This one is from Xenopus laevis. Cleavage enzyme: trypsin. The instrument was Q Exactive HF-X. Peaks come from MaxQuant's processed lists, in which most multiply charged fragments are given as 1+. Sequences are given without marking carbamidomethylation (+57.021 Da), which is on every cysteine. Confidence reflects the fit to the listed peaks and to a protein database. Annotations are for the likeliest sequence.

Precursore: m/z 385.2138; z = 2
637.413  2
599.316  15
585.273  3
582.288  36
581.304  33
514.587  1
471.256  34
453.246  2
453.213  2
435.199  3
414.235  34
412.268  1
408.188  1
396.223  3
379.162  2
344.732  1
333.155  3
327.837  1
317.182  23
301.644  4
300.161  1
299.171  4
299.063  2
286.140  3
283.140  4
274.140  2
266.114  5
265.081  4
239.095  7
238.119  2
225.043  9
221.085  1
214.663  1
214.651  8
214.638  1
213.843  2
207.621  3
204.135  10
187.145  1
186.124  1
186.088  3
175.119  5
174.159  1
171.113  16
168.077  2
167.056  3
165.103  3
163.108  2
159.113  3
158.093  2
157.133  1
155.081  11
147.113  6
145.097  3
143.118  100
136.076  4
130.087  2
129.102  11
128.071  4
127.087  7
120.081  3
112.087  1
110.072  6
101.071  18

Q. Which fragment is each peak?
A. y1 +K 147.113, y2 +G 204.135, y3 +P(+15.99) 317.182, y4 +P 414.235, y4^2 207.621, y5 +G 471.256, y6 +Q 599.316, y6^2 300.161, b2 +GI 171.113, b3 +Q 299.171, b5 +GP 453.246, y1-18 129.102, y1-17 130.087, y2-18 186.124, y4-18 396.223, y6-17 582.288, a2 143.118, int(GP-28) 127.087, int(GP) 155.081, int(QG-28) 158.093, int(QG) 186.088, int(QGP) 283.140, imm Q 101.071

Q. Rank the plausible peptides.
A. GIQGPP(+15.99)GK
Probability correct: 0.90
Lower-ranked matches: none in contention

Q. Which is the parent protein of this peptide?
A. Fibrillar collagen NC1 domain-containing protein (XELAEV_18038270mg, A0A974C5M7), residues 1015 to 1022; number of other genes with the same peptide: 3.

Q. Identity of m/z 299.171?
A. You are looking at b3 at m/z 299.171, which corresponds to the first 3 residues (GIQ), charge 1+.

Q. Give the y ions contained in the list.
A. y1, y2, y3, y4, y5 and y6.

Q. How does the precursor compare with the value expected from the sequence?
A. The mass error is +0.1 ppm, as the calculated m/z is 385.2138.